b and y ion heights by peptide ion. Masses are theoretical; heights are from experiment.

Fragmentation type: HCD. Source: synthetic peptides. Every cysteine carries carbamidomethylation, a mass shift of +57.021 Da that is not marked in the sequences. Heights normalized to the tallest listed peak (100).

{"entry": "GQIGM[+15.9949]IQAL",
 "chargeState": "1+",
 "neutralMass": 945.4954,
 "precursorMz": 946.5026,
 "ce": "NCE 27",
 "mz": [186.087, 299.171, 331.198, 356.193, 444.282, 503.228, 591.317, 616.312, 648.339, 744.371, 761.423, 815.408],
 "intensity": [7, 7, 16, 7, 13, 70, 9, 100, 18, 74, 40, 98],
 "assignment": ["b2+", "b3+", "y3+", "b4+", "y4+", "b5+", "y5+", "b6+", "y6+", "b7+", "y7+", "b8+"]}

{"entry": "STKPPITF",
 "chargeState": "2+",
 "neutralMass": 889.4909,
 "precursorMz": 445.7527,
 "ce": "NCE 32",
 "mz": [166.086, 189.087, 256.147, 267.134, 317.182, 363.213, 414.235, 477.271, 511.287, 574.324, 624.372, 702.419, 725.419],
 "intensity": [100, 18, 7, 64, 5, 3, 15, 4, 6, 33, 27, 22, 12],
 "assignment": ["y1+", "b2+", "b5++", "y2+", "b3+", "b7++", "b4+", "y4+", "b5+", "y5+", "b6+", "y6+", "b7+"]}

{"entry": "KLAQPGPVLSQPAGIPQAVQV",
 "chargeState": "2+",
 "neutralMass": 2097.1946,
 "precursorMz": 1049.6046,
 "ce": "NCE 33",
 "mz": [246.145, 313.223, 345.213, 416.250, 441.282, 538.335, 544.309, 560.330, 595.356, 608.856, 641.362, 672.885, 729.427, 754.446, 791.477, 877.502, 904.561, 979.557, 991.594, 1119.652, 1287.742, 1344.763, 1457.848],
 "intensity": [26, 3, 5, 5, 12, 3, 1, 1, 5, 1, 100, 5, 4, 1, 10, 3, 8, 7, 7, 21, 3, 4, 15],
 "assignment": ["y2+", "b3+", "y3+", "y4+", "b4+", "b5+", "y5+", "b11++", "b6+", "b12++", "y6+", "b14++", "b15++", "y7+", "b8+", "b18++", "b9+", "y10+", "b10+", "b11+", "b13+", "b14+", "b15+"]}

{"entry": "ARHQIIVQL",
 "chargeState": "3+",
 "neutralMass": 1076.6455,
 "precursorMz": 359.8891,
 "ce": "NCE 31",
 "mz": [132.102, 183.106, 228.146, 247.135, 303.677, 360.219, 365.204, 409.753, 493.263, 606.347, 719.431, 818.500],
 "intensity": [36, 1, 6, 85, 88, 29, 30, 3, 98, 100, 37, 6],
 "assignment": ["y1+", "b3++", "b2+", "b4++", "b5++", "b6++", "b3+", "b7++", "b4+", "b5+", "b6+", "b7+"]}

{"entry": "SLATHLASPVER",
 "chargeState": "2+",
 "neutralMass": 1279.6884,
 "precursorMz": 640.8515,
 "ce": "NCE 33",
 "mz": [175.119, 201.123, 272.160, 373.208, 454.751, 500.283, 505.275, 510.267, 540.793, 587.315, 597.336, 623.351, 658.352, 694.388, 771.436, 781.420, 908.495, 1009.543, 1080.580, 1106.584],
 "intensity": [17, 27, 16, 4, 48, 15, 21, 18, 17, 31, 4, 14, 100, 6, 80, 4, 36, 15, 13, 1],
 "assignment": ["y1+", "b2+", "b3+", "b4+", "y8++", "y4+", "y9++", "b5+", "y10++", "y5+", "y11++", "b6+", "y6+", "b7+", "y7+", "b8+", "y8+", "y9+", "y10+", "b11+"]}

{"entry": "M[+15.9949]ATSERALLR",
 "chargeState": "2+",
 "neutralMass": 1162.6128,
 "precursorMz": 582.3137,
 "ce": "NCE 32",
 "mz": [175.119, 219.080, 288.203, 314.716, 320.127, 379.238, 382.174, 401.287, 422.754, 438.716, 472.324, 473.277, 495.258, 508.796, 536.202, 628.425, 692.303, 763.340, 844.500, 876.424, 989.508],
 "intensity": [100, 24, 11, 42, 5, 3, 2, 6, 10, 3, 20, 6, 2, 20, 2, 5, 2, 3, 2, 12, 26],
 "assignment": ["y1+", "b2+", "y2+", "y5++", "b3+", "y6++", "b7++", "y3+", "y7++", "b8++", "y4+", "y8++", "b9++", "y9++", "b5+", "y5+", "b6+", "b7+", "y7+", "b8+", "b9+"]}

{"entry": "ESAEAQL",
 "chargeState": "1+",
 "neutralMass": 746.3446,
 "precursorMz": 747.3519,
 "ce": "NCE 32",
 "mz": [132.102, 217.082, 260.160, 288.119, 331.198, 417.162, 488.199, 616.257],
 "intensity": [13, 14, 65, 100, 21, 79, 48, 17],
 "assignment": ["y1+", "b2+", "y2+", "b3+", "y3+", "b4+", "b5+", "b6+"]}

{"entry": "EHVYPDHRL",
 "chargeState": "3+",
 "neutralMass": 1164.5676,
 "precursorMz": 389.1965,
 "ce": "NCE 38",
 "mz": [132.102, 213.135, 267.109, 288.203, 319.174, 366.177, 425.262, 529.241, 540.289, 637.342, 800.405],
 "intensity": [2, 13, 41, 15, 15, 29, 100, 2, 20, 18, 3],
 "assignment": ["y1+", "y3++", "b2+", "y2+", "y5++", "b3+", "y3+", "b4+", "y4+", "y5+", "y6+"]}

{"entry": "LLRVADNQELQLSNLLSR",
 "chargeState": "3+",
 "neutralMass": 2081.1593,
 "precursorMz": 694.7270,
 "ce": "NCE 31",
 "mz": [175.119, 227.175, 262.151, 375.235, 383.277, 391.730, 455.759, 465.772, 482.345, 488.319, 520.280, 553.382, 576.822, 602.362, 640.852, 668.409, 689.394, 697.394, 782.452, 802.478, 854.473, 910.510, 930.537, 1039.553, 1043.621, 1152.637, 1172.663, 1280.696],
 "intensity": [9, 3, 22, 16, 7, 12, 29, 2, 5, 10, 31, 10, 6, 26, 3, 21, 100, 5, 22, 84, 5, 25, 73, 55, 35, 21, 7, 11],
 "assignment": ["y1+", "b2+", "y2+", "y3+", "b3+", "b7++", "b8++", "y8++", "b4+", "y4+", "b9++", "b5+", "b10++", "y5+", "b11++", "b6+", "y6+", "b12++", "b7+", "y7+", "b15++", "b8+", "y8+", "b9+", "y9+", "b10+", "y10+", "b11+"]}

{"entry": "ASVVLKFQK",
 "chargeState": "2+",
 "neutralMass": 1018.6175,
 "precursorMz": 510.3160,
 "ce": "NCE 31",
 "mz": [147.113, 159.076, 258.145, 275.171, 332.213, 357.213, 381.747, 422.240, 431.281, 470.297, 474.797, 550.335, 663.419, 745.461, 762.487, 861.556, 873.519, 948.588],
 "intensity": [19, 30, 41, 9, 3, 18, 32, 33, 45, 5, 41, 41, 84, 12, 100, 25, 5, 4],
 "assignment": ["y1+", "b2+", "b3+", "y2+", "y5++", "b4+", "y6++", "y3+", "y7++", "b5+", "y8++", "y4+", "y5+", "b7+", "y6+", "y7+", "b8+", "y8+"]}

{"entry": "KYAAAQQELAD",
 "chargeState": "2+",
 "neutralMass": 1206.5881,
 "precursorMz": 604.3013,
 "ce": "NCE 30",
 "mz": [134.045, 205.082, 317.171, 318.166, 363.203, 381.201, 434.240, 445.722, 447.209, 502.264, 505.277, 537.783, 575.267, 633.336, 703.326, 761.394, 774.363, 845.400, 890.437, 1003.521, 1074.558],
 "intensity": [39, 100, 3, 10, 9, 11, 27, 43, 4, 7, 19, 3, 9, 20, 3, 22, 2, 3, 87, 50, 6],
 "assignment": ["y1+", "y2+", "b6++", "y3+", "b3+", "b7++", "b4+", "b8++", "y4+", "b9++", "b5+", "b10++", "y5+", "b6+", "y6+", "b7+", "y7+", "y8+", "b8+", "b9+", "b10+"]}

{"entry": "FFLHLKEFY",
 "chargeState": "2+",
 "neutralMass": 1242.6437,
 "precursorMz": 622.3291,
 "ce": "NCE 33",
 "mz": [182.081, 295.144, 329.150, 418.719, 458.258, 475.261, 531.792, 545.287, 548.795, 586.287, 658.371, 699.371, 786.466, 836.430, 915.509, 949.514, 1062.577, 1096.583],
 "intensity": [100, 70, 48, 48, 16, 30, 15, 33, 13, 50, 35, 48, 11, 54, 37, 42, 13, 12],
 "assignment": ["y1+", "b2+", "y2+", "y6++", "b7++", "y7++", "b8++", "b4+", "y8++", "y4+", "b5+", "y5+", "b6+", "y6+", "b7+", "y7+", "b8+", "y8+"]}